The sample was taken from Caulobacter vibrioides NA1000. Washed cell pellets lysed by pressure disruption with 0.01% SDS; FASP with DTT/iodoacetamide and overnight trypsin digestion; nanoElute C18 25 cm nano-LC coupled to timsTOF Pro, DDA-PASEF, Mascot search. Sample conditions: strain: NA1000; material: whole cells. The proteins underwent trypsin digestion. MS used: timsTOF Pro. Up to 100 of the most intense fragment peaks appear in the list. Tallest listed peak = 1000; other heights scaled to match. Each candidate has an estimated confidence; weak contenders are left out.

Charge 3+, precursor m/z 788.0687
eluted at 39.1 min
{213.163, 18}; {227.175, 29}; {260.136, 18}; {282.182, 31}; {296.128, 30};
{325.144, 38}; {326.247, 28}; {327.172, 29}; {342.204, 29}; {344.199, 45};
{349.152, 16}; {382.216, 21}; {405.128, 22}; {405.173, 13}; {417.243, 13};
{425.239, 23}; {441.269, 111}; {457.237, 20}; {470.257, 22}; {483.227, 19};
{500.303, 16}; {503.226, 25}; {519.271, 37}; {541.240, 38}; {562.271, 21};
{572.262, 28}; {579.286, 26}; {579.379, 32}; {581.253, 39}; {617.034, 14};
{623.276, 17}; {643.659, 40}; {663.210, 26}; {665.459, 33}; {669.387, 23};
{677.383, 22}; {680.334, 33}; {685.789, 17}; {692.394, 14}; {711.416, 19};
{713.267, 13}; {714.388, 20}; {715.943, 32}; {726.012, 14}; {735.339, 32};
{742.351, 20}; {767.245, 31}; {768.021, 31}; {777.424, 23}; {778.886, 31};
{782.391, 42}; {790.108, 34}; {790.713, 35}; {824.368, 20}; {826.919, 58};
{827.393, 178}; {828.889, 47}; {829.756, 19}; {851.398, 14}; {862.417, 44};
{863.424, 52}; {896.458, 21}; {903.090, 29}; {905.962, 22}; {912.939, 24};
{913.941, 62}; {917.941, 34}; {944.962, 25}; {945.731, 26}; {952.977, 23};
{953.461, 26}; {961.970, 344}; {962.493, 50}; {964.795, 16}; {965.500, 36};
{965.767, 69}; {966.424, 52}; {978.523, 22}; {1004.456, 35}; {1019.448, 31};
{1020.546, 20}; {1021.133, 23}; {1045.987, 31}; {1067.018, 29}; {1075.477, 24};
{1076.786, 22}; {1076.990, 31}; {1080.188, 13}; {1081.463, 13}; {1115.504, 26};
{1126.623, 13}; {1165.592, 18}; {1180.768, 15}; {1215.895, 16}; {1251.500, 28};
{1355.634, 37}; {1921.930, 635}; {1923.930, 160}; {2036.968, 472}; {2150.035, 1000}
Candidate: VIIDPTAPLSFKQEEDQEFR, 90%
PTMs: none
Chemical formula: C106H164N26O35
Calculated monoisotopic mass: 2361.1852 Da
Mass error: -0.4 ppm
Intensity explained: 47%
Backbone bonds with an ion: 7 of 19
Protein's organism: Caulobacter vibrioides
Residues whose order the peaks leave open: V1-I2, A7-S10, F11-D16, Q17-R20
Peak identities: 213.163: b2; 227.175: int(II); 282.182: int(APL); 326.247: b3; 342.204: int(IID); 441.269: b4; 562.271: y4-NH3; 579.286: y4; 692.394: b7-H2O; 782.391: precursor-NH3^3; 862.417: y14^2; 912.939: y15^2; 1067.018: y18-NH3^2; 1355.634: y10; 1921.930: y16; 2036.968: y17; 2150.035: y18